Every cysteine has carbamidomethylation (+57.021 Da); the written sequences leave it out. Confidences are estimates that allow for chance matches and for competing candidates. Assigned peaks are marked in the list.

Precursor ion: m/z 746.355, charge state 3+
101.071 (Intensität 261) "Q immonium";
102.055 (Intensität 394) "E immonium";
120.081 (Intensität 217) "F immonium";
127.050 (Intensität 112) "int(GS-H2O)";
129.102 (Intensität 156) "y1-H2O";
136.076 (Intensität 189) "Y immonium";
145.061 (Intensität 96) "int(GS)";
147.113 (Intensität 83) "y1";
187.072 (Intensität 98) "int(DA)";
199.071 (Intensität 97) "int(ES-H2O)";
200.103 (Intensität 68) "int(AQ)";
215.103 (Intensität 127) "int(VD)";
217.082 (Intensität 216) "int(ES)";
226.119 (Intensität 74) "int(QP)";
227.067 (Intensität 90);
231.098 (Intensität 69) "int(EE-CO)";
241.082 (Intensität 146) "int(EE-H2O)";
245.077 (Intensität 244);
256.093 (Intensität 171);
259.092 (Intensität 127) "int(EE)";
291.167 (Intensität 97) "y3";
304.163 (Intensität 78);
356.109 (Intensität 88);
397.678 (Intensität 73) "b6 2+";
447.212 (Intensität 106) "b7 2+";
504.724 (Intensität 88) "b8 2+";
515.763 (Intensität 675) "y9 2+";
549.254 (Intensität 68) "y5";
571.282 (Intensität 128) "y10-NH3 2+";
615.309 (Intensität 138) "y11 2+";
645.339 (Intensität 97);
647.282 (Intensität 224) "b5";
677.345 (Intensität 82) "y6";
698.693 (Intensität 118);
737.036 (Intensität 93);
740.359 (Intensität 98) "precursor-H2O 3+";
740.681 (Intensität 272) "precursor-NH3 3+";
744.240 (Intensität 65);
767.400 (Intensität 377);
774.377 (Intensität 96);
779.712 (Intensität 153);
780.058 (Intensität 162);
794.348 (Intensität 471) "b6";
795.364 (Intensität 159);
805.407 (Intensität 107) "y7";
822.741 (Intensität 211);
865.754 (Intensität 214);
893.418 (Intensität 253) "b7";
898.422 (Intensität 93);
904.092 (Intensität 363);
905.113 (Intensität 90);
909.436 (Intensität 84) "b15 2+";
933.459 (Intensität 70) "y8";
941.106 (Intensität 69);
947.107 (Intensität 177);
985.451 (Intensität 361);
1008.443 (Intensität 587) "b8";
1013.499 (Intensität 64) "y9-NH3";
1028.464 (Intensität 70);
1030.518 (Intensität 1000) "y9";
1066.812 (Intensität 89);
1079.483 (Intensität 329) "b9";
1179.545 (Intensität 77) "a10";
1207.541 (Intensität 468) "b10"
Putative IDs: {"[-17.0265]-QRESYFVDAQPQQKEEGSK": "99%"}
Modifications: cyclisation to pyroglutamate on the N-terminus
Elemental formula: C96H145N27O35
Monoisotopic mass: 2236.0396 Da
Share of listed intensity explained: 68%
Cleavages seen: 13 of 18
Observed mass: 2236.043 Da

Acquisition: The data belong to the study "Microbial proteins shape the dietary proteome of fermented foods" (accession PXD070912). Recorded for this sample: material: tempeh; extract: SDS lysate, S-Trap tryptic peptides. Proteins were subjected to digestion with trypsin. Data were collected with HCD fragmentation on Orbitrap Exploris 480.